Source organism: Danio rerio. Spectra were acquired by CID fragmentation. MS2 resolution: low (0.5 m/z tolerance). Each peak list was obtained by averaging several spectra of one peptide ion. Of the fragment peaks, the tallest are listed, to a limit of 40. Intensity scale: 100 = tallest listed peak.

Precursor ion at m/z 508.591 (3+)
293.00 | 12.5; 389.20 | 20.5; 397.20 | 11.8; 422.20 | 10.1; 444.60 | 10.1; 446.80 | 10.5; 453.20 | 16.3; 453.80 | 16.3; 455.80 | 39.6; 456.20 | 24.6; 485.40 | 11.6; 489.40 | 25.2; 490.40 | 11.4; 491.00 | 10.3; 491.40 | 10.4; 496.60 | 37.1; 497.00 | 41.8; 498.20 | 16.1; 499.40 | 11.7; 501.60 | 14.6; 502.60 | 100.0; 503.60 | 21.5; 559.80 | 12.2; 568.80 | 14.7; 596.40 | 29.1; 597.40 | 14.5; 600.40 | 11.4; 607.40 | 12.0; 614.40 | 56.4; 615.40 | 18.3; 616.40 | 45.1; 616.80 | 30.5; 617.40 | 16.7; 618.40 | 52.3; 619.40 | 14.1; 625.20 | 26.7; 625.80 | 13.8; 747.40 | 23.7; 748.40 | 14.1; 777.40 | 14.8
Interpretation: QATIAEYEETIQK
Confidence: strong
Runners-up: none found
Monoisotopic mass: 1522.7515 Da
Share of listed intensity explained: 56%
Backbone bonds with an ion: 7 of 12
Identified fragments:
m/z 389.20: b7++
m/z 453.80: b8++
m/z 455.80: y7++
m/z 485.40: b5+
m/z 489.40: y4+
m/z 502.60: prec-H2O+++
m/z 559.80: b10-H2O++
m/z 568.80: b10++
m/z 600.40: y5-H2O+
m/z 614.40: b6+
m/z 615.40: b6+ 13C
m/z 616.40: b11-H2O++
m/z 618.40: y5+
m/z 619.40: y5+ 13C
m/z 625.80: b11++
m/z 747.40: y6+
m/z 748.40: y6+ 13C
m/z 777.40: b7+